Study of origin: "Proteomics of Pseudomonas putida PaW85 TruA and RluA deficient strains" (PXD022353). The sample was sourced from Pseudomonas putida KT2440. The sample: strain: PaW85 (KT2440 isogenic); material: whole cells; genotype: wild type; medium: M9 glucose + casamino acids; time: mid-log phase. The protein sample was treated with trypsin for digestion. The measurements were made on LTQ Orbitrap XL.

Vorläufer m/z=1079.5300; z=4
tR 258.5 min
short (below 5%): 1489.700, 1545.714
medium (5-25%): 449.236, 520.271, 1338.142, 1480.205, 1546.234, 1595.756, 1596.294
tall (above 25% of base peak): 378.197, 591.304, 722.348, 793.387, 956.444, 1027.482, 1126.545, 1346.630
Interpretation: NVLDFGLNVQPDKFTFEDTHC[Carbamidomethyl]TIPTSLVVAYAMAAASSGK - probable
Chemical formula: C192H296N48O61S2; Theoretical neutral mass: 4314.0977 Da; Precursor mass error: -1.6 ppm; Backbone bonds with an ion: 10 of 39; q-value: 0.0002; Organism: Pseudomonas putida
Explained peaks:
378.197 → y4
449.236 → y5
520.271 → y6
591.304 → y7
722.348 → y8
793.387 → y9
956.444 → y10
1027.482 → y11
1126.545 → y12
1346.630 → b23++
1480.205 → b26-H2O++